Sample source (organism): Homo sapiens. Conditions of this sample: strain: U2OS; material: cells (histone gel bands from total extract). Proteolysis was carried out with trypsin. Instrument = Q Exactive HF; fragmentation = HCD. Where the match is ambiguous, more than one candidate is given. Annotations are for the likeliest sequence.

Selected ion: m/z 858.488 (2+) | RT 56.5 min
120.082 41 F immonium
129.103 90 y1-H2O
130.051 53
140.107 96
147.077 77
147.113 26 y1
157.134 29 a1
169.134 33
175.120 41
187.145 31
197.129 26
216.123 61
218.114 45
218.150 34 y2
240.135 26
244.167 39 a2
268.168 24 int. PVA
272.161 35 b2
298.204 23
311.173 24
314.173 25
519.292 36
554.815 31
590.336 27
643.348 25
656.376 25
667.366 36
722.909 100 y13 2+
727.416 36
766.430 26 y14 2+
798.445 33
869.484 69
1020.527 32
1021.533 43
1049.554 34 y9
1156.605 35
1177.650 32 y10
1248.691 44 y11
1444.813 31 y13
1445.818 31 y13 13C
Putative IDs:
- K(prop)SPVAKDVDLEFLAK	0.90
Modifications: propionylation on K1
Formula: C79H130N18O24
Bonds covered: 7 of 14
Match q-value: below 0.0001
Protein match: Transitional endoplasmic reticulum ATPase (VCP, P55072)
Protein's organism: Homo sapiens